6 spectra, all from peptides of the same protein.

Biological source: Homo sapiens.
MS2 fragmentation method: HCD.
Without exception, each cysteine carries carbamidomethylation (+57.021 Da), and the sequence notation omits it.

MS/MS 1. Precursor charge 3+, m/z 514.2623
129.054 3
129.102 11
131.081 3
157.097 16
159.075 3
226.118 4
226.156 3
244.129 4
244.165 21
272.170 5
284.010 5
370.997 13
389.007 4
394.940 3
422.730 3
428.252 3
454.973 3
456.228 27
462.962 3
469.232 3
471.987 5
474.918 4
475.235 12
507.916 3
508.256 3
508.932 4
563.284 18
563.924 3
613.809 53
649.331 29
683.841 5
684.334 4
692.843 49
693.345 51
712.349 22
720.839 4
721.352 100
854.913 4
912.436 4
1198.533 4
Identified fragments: y2 at 244.165, y4 at 428.252, y10 at 912.436, y12++ at 563.284, y13++ at 613.809, y14++ at 649.331, y15++ at 692.843, y16++ at 721.352, b2 at 157.097, b3 at 244.129, y2-H2O at 226.156, y15-H2O++ at 683.841, y15-NH3++ at 684.334, y16-H2O++ at 712.349, b3-H2O at 226.118, a2 at 129.102, precursor-H2O+++ at 508.256, internal SA-CO at 131.081, internal SA at 159.075, y15++ M+1 at 693.345
Putative peptide: VGSATGRPGGEGSPSPK
Confidence: 0.99

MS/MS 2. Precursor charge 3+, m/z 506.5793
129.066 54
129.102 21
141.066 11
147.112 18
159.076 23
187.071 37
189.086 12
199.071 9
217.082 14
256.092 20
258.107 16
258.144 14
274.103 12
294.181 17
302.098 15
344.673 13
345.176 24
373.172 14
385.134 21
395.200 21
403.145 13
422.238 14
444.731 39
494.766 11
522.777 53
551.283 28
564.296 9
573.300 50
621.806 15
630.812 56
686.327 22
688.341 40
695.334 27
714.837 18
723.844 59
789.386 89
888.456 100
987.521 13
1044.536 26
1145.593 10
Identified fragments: y1 at 147.112, y2 at 294.181, y3 at 422.238, y4 at 551.283, y5 at 688.341, y5++ at 344.673, y6 at 789.386, y6++ at 395.200, y7 at 888.456, y7++ at 444.731, y8 at 987.521, y9 at 1044.536, y9++ at 522.777, y10 at 1145.593, y10++ at 573.300, y11++ at 630.812, y12++ at 695.334, y13++ at 723.844, b2 at 129.066, b3 at 258.107, y1-H2O at 129.102, y10-H2O++ at 564.296, y11-H2O++ at 621.806, y12-H2O++ at 686.327, y13-H2O++ at 714.837, internal TG-H2O at 141.066, internal TG at 159.076, internal GE at 187.071, internal DT-CO at 189.086, internal DT-H2O at 199.071, internal DT at 217.082, internal DTG-H2O at 256.092, internal TGV at 258.144, internal DTG at 274.103, internal GED at 302.098, internal DTGV at 373.172, internal GEDT at 403.145
Putative peptide: AGEDTGVVTHEQFK
Confidence: 0.99

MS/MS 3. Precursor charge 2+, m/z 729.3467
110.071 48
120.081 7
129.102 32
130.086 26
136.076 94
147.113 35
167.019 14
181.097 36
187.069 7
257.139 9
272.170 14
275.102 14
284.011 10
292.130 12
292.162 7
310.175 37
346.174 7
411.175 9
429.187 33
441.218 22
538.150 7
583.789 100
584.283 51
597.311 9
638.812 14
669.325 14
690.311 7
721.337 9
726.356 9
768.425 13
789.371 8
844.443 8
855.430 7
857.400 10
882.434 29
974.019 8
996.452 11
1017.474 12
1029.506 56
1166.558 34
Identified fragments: y1 at 147.113, y2 at 310.175, y3 at 441.218, y5 at 669.325, y7 at 882.434, y8 at 1029.506, y9 at 1166.558, y9++ at 583.789, b2 at 292.130, b3 at 429.187, b5 at 690.311, b6 at 789.371, b8 at 1017.474, y1-H2O at 129.102, y1-NH3 at 130.086, y2-H2O at 292.162, y10-H2O++ at 638.812, b2-NH3 at 275.102, b3-H2O at 411.175, immonium H at 110.071, immonium F at 120.081, immonium Y at 136.076
Putative peptide: YQHFNVVEMYK
Confidence: 0.99

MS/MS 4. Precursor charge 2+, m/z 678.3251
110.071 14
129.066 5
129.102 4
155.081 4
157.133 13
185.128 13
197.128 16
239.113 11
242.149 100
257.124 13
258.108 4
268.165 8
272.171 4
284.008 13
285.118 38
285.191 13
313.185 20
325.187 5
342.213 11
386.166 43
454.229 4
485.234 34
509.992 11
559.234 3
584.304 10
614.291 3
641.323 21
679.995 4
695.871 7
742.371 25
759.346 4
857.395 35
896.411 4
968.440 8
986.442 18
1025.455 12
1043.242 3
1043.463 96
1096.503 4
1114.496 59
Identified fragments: y2 at 285.118, y3 at 386.166, y4 at 485.234, y5 at 584.304, y6 at 641.323, y7 at 742.371, y8 at 857.395, y9 at 986.442, y10 at 1043.463, y11 at 1114.496, y12++ at 614.291, b2 at 129.066, b3 at 242.149, b4 at 313.185, y9-H2O at 968.440, y10-H2O at 1025.455, a4 at 285.191, internal AL-CO at 157.133, internal AL at 185.128, internal TH at 239.113, internal AGE at 258.108, immonium H at 110.071
Putative peptide: GALAGEDTGVVTHE
Confidence: 0.99

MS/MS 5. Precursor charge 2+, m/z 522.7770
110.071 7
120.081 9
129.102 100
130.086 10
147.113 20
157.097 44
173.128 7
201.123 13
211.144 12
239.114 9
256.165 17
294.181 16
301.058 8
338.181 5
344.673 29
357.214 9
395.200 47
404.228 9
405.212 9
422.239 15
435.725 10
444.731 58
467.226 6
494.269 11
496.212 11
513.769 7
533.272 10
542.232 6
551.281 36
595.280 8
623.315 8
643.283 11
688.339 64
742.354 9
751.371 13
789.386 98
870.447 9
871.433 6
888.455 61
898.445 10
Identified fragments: y1 at 147.113, y2 at 294.181, y3 at 422.239, y4 at 551.281, y5 at 688.339, y5++ at 344.673, y6 at 789.386, y6++ at 395.200, y7 at 888.455, y7++ at 444.731, b2 at 157.097, b3 at 256.165, b4 at 357.214, b5 at 494.269, b6 at 623.315, b7 at 751.371, b8 at 898.445, y1-NH3 at 130.086, y3-H2O at 404.228, y3-NH3 at 405.212, y4-H2O at 533.272, y7-H2O at 870.447, y7-NH3 at 871.433, y7-H2O++ at 435.725, a2 at 129.102, precursor-H2O++ at 513.769, internal VT-CO at 173.128, internal VT at 201.123, internal TH at 239.114, internal VTH at 338.181, internal VTHE at 467.226, internal THEQ at 496.212, internal HEQF at 542.232, immonium H at 110.071, immonium F at 120.081
Putative peptide: GVVTHEQFK
Confidence: 0.99

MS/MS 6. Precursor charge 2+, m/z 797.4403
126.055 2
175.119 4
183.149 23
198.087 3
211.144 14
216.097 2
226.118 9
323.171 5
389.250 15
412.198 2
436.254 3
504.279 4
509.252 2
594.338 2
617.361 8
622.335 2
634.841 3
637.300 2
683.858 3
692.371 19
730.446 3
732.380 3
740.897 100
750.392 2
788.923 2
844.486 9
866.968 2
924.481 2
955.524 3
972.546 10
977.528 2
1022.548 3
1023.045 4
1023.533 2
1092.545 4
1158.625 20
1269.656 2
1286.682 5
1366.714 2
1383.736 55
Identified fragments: y1 at 175.119, y3 at 389.250, y4 at 504.279, y5 at 617.361, y6 at 730.446, y7 at 844.486, y8 at 972.546, y9 at 1158.625, y10 at 1286.682, y11 at 1383.736, y11++ at 692.371, y12++ at 740.897, b2 at 211.144, b4 at 436.254, b5 at 622.335, b6 at 750.392, b8 at 977.528, y8-NH3 at 955.524, y10-NH3 at 1269.656, y10-H2O++ at 634.841, y11-NH3 at 1366.714, y11-NH3++ at 683.858, b6-H2O at 732.380, a2 at 183.149, a5 at 594.338, precursor-NH3++ at 788.923, internal PQ at 226.118, internal PPQ at 323.171, internal PQW at 412.198, internal PPQW at 509.252
Putative peptide: LPPQWQNILDTLR
Confidence: 0.99

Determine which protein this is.
Serine/threonine-protein kinase PAK 6 (PAK6, Q9NQU5).

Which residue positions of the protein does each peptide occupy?
LPPQWQNILDTLR (36-48), VGSATGRPGGEGSPSPK (234-250), GALAGEDTGVVTHE (375-388), AGEDTGVVTHEQFK (378-391), GVVTHEQFK (383-391), YQHFNVVEMYK (459-469).

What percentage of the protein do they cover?
Of the 681 residues in the protein, the peptides cover 58, or 9%.